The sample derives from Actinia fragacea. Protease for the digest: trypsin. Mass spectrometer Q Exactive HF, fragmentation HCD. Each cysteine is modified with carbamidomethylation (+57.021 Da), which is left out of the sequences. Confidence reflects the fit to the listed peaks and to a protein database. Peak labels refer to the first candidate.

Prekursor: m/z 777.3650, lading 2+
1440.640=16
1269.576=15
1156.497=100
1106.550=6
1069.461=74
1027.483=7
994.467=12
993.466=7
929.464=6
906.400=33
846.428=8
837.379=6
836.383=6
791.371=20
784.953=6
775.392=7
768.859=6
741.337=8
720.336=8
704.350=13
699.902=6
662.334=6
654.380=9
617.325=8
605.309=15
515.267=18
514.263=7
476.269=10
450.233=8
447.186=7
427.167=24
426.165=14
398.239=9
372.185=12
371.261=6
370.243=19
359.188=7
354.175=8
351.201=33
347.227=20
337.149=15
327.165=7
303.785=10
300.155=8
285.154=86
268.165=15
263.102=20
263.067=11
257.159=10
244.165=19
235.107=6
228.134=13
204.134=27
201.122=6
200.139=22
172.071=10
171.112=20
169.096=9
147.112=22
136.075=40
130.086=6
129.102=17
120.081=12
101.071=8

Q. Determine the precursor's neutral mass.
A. 1552.715 Da, which is the difference m/z − 1.00728 multiplied by 2.

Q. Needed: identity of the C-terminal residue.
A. Lysine (K).

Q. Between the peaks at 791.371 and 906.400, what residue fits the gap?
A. The observed gap, 115.029, agrees with the residue mass of aspartate (D), 115.027.

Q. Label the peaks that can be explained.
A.
* 147.112 = y1
* 347.227 = y3
* 476.269 = y4
* 605.309 = y5
* 720.336 = y6
* 791.371 = y7
* 906.400 = y8
* 1069.461 = y9
* 1156.497 = y10
* 1269.576 = y11
* 1440.640 = y13
* 171.112 = b2
* 285.154 = b3
* 398.239 = b4
* 129.102 = y1-H2O
* 130.086 = y1-NH3
* 257.159 = a3
* 370.243 = a4
* 768.859 = precursor-NH3(2+)
* 172.071 = int GN
* 200.139 = int NL-CO
* 201.122 = int LS
* 228.134 = int NL
* 372.185 = int GNLS
* 136.075 = Y immonium

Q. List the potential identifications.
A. IGNLSYDADEESLK (almost certain)

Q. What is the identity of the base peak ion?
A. Peak m/z 1156.497 -> y10: the last 10 residues (SYDADEESLK), charge 1+.

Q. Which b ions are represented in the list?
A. b2, b3 and b4.

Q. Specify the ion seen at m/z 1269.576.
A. m/z 1269.576 is y11: the last 11 residues (LSYDADEESLK), charge 1+.